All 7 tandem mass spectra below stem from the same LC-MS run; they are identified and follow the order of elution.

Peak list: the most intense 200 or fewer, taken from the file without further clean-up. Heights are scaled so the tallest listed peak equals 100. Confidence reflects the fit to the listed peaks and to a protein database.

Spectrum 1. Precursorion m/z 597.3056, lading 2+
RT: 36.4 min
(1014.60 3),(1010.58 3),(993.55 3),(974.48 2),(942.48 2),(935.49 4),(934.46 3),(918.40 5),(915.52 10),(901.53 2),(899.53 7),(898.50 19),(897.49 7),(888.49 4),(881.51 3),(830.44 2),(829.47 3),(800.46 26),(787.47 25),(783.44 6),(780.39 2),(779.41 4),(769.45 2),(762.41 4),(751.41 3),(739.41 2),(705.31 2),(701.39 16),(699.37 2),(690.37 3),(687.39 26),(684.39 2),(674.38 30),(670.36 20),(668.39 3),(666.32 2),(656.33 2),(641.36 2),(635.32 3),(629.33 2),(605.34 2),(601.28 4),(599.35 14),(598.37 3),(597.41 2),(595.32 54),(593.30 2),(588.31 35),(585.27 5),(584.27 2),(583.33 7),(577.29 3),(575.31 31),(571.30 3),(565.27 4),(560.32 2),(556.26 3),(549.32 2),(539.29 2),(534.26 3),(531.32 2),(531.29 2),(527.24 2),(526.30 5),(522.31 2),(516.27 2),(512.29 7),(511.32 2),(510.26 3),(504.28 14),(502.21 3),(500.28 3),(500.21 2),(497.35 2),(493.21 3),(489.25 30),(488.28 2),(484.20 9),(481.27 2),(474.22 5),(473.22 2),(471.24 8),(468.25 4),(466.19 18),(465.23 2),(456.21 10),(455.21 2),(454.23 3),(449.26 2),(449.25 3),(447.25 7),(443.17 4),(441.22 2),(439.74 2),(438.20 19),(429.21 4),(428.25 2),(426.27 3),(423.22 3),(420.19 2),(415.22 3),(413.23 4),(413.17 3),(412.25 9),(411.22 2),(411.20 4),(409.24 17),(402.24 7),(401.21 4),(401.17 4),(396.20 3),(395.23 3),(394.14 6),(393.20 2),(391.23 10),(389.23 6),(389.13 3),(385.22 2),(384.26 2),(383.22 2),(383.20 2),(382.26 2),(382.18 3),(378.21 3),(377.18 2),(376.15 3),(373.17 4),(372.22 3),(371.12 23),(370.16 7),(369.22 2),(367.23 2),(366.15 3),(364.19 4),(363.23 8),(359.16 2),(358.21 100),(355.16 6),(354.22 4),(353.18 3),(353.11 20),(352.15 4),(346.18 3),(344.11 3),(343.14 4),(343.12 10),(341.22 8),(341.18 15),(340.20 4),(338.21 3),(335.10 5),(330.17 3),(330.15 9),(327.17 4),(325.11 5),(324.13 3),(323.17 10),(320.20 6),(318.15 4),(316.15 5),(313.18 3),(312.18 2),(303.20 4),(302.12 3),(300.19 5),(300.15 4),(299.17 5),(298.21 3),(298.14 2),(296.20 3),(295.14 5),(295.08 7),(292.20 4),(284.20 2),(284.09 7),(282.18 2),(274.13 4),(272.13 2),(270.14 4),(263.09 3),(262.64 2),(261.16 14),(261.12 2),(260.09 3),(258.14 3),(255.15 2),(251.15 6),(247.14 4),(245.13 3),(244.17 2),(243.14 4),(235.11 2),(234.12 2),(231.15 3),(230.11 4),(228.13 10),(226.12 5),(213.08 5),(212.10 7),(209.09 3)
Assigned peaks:
| m/z | ion |
|---|---|
| 588.31 | y6 |
| 800.46 | y8 |
| 701.39 | y7 |
| 330.15 | b3-CH4SO |
| 899.53 | y9 |
| 402.24 | y4 |
| 295.08 | b2 |
| 783.44 | y8-NH3 |
| 394.14 | b3 |
| 881.51 | y9-H2O |
| 366.15 | a3 |
| 493.21 | b4 |
| 531.29 | y5 |
| 272.13 | y3-NH3 |
| 385.22 | y4-NH3 |
Likeliest peptide: M[Oxidation]M[Oxidation]VVLGELGGR, 90%

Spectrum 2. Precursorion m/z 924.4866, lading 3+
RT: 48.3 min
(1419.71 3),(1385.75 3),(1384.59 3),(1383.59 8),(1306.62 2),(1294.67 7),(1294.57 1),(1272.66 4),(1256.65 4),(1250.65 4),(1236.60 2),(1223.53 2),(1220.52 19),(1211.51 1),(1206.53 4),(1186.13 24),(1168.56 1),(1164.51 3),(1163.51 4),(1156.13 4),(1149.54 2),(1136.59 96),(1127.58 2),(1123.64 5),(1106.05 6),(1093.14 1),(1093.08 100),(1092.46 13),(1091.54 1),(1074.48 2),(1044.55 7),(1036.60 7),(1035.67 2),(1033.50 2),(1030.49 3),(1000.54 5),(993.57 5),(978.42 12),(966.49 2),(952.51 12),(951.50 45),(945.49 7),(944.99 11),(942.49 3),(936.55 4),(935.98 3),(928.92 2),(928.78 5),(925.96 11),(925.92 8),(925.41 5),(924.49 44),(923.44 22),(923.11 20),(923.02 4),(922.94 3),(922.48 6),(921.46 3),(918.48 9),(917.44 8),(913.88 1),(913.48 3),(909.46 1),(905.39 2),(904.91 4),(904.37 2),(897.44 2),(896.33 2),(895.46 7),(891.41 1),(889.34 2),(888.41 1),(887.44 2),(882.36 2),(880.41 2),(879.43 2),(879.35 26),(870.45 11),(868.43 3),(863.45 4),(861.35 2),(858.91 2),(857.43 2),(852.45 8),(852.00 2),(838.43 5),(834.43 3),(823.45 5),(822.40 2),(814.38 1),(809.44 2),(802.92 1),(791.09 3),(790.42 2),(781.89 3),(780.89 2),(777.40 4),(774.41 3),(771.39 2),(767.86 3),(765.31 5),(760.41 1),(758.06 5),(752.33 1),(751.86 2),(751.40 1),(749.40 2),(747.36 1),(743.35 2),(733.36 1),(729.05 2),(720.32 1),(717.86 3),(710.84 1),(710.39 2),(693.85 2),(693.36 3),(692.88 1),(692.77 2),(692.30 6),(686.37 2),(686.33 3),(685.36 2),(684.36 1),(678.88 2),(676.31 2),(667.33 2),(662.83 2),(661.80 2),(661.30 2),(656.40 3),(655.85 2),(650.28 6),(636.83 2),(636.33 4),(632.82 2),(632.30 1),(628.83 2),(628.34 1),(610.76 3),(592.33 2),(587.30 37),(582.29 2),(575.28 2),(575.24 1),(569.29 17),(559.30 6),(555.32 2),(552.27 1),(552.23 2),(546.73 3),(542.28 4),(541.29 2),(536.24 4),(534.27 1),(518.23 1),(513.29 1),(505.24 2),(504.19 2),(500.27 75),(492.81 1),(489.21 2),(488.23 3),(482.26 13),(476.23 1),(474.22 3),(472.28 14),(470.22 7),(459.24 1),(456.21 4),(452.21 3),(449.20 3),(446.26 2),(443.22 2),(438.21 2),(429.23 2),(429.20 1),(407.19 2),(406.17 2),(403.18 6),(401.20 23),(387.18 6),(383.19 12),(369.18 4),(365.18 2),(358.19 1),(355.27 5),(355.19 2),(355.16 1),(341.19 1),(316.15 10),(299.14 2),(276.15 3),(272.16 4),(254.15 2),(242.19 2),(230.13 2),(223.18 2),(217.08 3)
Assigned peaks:
| m/z | ion |
|---|---|
| 1093.08 | y22++ |
| 1136.59 | y23++ |
| 500.27 | b5 |
| 951.50 | y19++ |
| 924.49 | parent+++ |
| 587.30 | b6 |
| 1186.13 | y24++ |
| 401.20 | b4 |
| 569.29 | b6-H2O |
| 472.28 | a5 |
| 482.26 | b5-H2O |
| 383.19 | b4-H2O |
| 870.45 | b9 |
| 316.15 | internal SEV |
| 918.48 | parent-H2O+++ |
| 852.45 | b9-H2O |
| 1036.60 | y10 |
| 1044.55 | y21++ |
| 403.18 | internal SEVS |
| 1123.64 | y11 |
| 1250.65 | y25++ |
| 369.18 | internal SPSP |
| 272.16 | b3 |
| 656.40 | y6 |
| 868.43 | b18++ |
| 217.08 | internal SE |
| 942.49 | y19-H2O++ |
| 678.88 | y13-NH3++ |
| 446.26 | y4 |
| 429.23 | y4-NH3 |
| 254.15 | b3-H2O |
| 771.39 | b8 |
| 1127.58 | y23-H2O++ |
| 684.36 | b7 |
Likeliest peptide: ALSEVSPSVPADASSHLSPSPVPIVEAK, 90%

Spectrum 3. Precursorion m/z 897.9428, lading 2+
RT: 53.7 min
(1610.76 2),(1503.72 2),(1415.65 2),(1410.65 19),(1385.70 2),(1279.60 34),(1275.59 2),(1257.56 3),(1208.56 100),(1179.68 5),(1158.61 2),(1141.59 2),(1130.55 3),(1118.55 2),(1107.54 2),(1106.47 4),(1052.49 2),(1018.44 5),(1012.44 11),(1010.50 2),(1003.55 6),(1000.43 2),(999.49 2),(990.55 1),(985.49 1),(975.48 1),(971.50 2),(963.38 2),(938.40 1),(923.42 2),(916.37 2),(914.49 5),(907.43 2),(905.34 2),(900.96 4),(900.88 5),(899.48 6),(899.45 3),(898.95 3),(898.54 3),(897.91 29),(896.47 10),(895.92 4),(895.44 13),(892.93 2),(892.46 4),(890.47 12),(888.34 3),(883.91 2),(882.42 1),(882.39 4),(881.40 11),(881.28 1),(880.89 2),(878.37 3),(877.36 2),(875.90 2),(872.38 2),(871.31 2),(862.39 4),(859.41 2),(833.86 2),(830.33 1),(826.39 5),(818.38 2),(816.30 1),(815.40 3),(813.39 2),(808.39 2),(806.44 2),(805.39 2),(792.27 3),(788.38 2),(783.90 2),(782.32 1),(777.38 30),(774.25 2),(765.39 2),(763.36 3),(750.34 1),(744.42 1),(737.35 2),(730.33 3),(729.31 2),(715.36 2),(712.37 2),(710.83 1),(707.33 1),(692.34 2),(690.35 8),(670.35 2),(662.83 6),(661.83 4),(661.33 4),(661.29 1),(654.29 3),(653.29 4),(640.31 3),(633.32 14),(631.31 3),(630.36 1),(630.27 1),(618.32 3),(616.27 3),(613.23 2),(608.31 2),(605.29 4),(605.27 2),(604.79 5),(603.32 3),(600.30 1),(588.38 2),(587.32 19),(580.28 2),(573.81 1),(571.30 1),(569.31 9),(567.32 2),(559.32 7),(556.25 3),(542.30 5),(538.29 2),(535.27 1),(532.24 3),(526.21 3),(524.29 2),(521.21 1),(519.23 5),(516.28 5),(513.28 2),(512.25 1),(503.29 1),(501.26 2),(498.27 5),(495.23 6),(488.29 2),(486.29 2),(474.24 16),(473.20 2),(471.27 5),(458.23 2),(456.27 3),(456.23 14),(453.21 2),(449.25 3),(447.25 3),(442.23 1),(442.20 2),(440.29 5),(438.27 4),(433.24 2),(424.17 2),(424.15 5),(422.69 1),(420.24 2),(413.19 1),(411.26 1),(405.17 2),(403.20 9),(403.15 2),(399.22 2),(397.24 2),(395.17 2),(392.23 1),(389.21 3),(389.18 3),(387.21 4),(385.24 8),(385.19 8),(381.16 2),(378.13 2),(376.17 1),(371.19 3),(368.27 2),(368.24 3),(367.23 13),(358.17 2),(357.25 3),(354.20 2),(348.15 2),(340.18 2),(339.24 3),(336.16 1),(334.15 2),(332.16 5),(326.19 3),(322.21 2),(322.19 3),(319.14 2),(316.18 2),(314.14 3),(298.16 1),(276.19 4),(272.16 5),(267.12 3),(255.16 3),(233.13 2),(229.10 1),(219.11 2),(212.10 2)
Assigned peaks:
| m/z | ion |
|---|---|
| 1208.56 | y11 |
| 1279.60 | y12 |
| 1410.65 | y13 |
| 587.32 | b6 |
| 367.23 | b4-H2O |
| 1012.44 | y9 |
| 881.40 | y8 |
| 569.31 | b6-H2O |
| 403.20 | internal SLMA |
| 385.19 | internal PVMG |
| 385.24 | b4 |
| 559.32 | a6 |
| 495.23 | y4 |
| 498.27 | b5-H2O |
| 332.16 | internal SLM |
| 914.49 | b9 |
| 272.16 | b3 |
| 604.79 | y11++ |
| 516.28 | b5 |
| 605.29 | y11++ M+1 |
| 640.31 | y12++ |
| 357.25 | a4 |
| 368.24 | b4-H2O M+1 |
| 556.25 | y10++ |
| 608.31 | y5 |
| 1610.76 | y15 |
| 488.29 | a5 |
| 737.35 | y6 |
| 971.50 | b10 |
Likeliest peptide: AISLMAPVMGSEITC[Carbamidomethyl]SK, 99%

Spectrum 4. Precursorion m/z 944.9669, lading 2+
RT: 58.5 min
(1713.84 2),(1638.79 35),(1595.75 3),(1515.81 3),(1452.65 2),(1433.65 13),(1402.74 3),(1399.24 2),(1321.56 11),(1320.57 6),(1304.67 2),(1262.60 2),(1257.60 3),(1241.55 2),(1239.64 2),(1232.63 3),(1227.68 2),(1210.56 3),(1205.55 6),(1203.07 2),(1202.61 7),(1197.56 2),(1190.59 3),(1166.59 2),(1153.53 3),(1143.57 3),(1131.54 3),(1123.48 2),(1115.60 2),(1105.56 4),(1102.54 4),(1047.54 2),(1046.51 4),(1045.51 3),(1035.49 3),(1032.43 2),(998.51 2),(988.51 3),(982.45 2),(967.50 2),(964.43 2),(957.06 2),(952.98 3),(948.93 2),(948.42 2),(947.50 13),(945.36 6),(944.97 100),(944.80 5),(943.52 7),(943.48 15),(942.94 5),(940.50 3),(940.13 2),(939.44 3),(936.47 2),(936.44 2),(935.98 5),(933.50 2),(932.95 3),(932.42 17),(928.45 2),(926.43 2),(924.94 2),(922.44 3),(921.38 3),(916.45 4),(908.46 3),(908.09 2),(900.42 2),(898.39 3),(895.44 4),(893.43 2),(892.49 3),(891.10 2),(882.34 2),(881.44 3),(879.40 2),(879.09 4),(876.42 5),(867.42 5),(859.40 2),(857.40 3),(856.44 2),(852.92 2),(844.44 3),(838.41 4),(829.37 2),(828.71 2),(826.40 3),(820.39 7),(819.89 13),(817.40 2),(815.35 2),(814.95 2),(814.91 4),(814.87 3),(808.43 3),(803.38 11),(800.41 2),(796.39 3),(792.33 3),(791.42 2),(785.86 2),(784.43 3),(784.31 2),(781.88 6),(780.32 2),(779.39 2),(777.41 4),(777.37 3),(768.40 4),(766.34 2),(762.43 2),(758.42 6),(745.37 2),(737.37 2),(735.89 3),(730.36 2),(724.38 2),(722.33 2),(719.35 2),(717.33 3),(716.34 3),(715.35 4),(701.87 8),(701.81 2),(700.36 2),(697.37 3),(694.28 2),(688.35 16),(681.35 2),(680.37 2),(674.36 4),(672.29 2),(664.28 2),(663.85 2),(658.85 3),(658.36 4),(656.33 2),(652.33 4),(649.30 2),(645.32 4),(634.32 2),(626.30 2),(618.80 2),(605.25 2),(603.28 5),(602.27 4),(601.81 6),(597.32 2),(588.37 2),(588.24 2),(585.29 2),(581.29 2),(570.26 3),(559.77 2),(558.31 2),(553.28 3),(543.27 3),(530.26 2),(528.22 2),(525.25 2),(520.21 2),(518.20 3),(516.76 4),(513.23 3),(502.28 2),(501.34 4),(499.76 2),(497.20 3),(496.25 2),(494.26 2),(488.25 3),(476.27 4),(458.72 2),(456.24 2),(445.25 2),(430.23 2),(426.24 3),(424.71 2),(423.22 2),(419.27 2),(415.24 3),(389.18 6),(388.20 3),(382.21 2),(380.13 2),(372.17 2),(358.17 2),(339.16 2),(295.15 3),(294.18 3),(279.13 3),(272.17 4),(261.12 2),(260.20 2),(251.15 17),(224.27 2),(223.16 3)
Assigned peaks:
| m/z | ion |
|---|---|
| 944.97 | parent++ |
| 1638.79 | y14 |
| 251.15 | b2 |
| 819.89 | y14++ |
| 820.39 | y14++ M+1 |
| 867.42 | y7 |
| 935.98 | parent-H2O++ |
| 876.42 | y15++ |
| 1153.53 | b10 |
| 777.37 | b7-NH3 |
| 223.16 | a2 |
| 1595.75 | b14 |
| 294.18 | y2 |
| 982.45 | y8 |
| 1262.60 | y11-H2O |
| 494.26 | y4 |
| 936.44 | parent-NH3++ |
| 936.47 | parent-H2O++ M+1 |
| 423.22 | y3 |
| 964.43 | y8-H2O |
| 719.35 | y6-NH3 |
Likeliest peptide: HLPFNANIDMLEAEFK, 90%

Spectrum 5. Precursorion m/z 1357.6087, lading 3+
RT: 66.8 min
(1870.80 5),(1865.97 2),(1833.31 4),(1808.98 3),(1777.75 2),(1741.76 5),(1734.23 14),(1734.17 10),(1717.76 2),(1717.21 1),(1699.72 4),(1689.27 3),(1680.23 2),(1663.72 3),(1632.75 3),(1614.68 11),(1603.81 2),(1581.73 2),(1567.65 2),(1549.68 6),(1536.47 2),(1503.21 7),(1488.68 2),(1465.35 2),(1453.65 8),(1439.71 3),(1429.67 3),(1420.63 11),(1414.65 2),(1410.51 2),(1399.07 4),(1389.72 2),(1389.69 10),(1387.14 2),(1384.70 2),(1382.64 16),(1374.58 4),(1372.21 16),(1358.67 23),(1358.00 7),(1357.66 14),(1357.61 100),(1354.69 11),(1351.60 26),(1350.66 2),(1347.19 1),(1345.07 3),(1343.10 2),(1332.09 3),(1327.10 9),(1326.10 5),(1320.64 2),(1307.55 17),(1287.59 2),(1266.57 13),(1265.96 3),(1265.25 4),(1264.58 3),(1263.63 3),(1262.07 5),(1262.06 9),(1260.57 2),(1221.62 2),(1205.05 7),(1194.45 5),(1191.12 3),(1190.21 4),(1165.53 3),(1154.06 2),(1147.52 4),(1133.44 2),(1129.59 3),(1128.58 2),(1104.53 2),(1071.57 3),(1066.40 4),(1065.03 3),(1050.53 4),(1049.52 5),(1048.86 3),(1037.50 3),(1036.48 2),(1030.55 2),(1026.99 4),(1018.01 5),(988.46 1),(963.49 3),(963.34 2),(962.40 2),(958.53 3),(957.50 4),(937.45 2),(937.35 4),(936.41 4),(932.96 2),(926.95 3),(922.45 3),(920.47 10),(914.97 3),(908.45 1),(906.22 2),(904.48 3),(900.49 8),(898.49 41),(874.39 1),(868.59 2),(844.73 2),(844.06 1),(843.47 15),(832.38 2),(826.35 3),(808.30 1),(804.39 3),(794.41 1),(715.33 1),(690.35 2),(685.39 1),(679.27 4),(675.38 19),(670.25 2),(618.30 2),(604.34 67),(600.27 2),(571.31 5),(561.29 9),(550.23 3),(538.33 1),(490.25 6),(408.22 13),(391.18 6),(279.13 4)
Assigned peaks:
| m/z | ion |
|---|---|
| 1357.61 | parent+++ |
| 604.34 | y6 |
| 1351.60 | parent-H2O+++ |
| 675.38 | y7 |
| 1307.55 | b10 |
| 1382.64 | y27++ |
| 843.47 | y9 |
| 408.22 | y4 |
| 1420.63 | b11 |
| 1389.69 | y14 |
| 1503.21 | y29++ |
| 1326.10 | y26++ |
| 1194.45 | b9 |
| 1262.07 | y25++ |
| 679.27 | b5 |
| 937.35 | b7 |
| 957.50 | y10 |
| 1066.40 | b8 |
| 1147.52 | y22++ |
| 1663.72 | b13 |
| 1129.59 | y12 M+1 |
| 804.39 | y16++ |
| 1071.57 | y11 |
| 550.23 | b4 |
| 1777.75 | b15 |
| 1128.58 | y12 |
| 808.30 | b6 |
Likeliest peptide: YWAEEEEEQILQDGGNDNSQQAFNFGNNPAAPVGGFK, 99%

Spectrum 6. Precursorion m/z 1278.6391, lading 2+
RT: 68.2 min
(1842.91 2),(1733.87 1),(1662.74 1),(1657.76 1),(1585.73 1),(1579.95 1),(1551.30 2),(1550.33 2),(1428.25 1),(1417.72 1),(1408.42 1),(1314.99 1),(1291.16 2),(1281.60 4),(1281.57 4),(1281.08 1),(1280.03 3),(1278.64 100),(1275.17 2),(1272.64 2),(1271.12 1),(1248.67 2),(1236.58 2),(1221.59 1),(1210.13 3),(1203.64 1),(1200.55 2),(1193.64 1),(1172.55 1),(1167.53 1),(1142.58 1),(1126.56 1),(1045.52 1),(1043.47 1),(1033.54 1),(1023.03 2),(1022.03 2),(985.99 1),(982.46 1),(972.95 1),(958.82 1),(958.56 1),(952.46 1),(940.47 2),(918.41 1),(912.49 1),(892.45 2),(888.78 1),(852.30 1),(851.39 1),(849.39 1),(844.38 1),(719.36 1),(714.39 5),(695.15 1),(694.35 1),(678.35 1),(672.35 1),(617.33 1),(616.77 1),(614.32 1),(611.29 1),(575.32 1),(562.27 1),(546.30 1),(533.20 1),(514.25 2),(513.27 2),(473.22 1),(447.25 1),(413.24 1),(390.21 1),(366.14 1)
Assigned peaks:
| m/z | ion |
|---|---|
| 1278.64 | parent++ |
| 714.39 | y7 |
| 1842.91 | b17 |
| 514.25 | b5 |
| 1022.03 | y19++ |
| 390.21 | y3 |
| 617.33 | y6 |
| 546.30 | y5 |
| 611.29 | b6 |
Likeliest peptide: ALAEEPGGVDLFLTNEWPAGVTNR, 90%

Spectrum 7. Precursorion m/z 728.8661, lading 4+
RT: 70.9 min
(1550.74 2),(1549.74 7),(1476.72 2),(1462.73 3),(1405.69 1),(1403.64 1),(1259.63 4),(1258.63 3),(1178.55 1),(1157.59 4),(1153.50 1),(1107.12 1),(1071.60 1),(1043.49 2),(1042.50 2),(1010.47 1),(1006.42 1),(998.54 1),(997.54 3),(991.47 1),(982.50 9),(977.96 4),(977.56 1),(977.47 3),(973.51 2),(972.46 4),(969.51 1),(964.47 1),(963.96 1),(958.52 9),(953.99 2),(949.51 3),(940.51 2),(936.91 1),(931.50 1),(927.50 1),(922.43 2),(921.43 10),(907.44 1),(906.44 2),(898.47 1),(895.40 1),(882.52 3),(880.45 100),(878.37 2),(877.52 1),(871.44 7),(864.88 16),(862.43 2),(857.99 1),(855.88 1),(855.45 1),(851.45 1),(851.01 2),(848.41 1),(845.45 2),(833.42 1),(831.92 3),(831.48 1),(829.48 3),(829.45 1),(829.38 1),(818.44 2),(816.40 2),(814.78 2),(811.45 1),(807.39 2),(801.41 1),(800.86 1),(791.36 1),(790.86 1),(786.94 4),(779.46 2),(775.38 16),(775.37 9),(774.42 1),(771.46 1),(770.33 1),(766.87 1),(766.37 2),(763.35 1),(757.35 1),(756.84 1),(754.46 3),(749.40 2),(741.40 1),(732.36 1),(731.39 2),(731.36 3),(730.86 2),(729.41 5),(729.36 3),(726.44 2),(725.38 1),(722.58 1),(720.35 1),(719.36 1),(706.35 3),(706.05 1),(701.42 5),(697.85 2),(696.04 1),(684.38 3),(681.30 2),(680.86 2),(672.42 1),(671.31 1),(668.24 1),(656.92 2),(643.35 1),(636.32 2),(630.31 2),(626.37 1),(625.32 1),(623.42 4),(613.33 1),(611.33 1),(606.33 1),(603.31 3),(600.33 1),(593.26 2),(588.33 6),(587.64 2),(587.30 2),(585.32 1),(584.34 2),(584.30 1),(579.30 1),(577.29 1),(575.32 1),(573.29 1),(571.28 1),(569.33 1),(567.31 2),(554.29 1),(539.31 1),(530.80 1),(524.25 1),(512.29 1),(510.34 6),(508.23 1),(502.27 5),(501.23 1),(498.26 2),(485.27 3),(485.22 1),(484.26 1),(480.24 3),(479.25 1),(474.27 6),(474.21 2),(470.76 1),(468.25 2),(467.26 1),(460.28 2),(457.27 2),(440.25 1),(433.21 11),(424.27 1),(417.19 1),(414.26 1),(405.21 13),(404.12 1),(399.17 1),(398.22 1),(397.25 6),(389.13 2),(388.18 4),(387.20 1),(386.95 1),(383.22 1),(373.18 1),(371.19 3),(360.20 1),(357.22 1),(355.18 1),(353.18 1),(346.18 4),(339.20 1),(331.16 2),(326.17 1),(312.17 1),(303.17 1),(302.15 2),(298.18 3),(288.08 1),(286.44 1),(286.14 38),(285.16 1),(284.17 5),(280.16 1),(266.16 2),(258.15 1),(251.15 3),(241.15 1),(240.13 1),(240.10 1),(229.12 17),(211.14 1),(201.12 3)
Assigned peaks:
| m/z | ion |
|---|---|
| 880.45 | y15++ |
| 864.88 | b14++ |
| 921.43 | b15++ |
| 958.52 | y8 |
| 871.44 | y15-H2O++ |
| 588.33 | y5 |
| 701.42 | y6 |
| 829.48 | y7 |
| 831.92 | y14++ |
| 371.19 | internal IEQ |
| 949.51 | y16-H2O++ |
| 201.12 | y2-NH3 |
| 940.51 | y8-H2O |
| 1042.50 | b17++ |
| 681.30 | b5 |
| 460.28 | y4 |
| 584.34 | y10-NH3++ |
| 353.18 | internal IEQ-H2O |
| 774.42 | y13++ |
| 855.88 | b14-H2O++ |
| 756.84 | b12++ |
| 757.35 | b12++ M+1 |
| 1071.60 | y9 |
| 470.76 | y8-H2O++ |
Likeliest peptide: LWEHDSTQRPDFSEIIEQLQEIAK, 90%

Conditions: Sample from Arabidopsis thaliana. The sample: extract: IgG bead affinity purification, in-gel tryptic digest. The digest was prepared with trypsin. Measurements were performed with maXis as the instrument.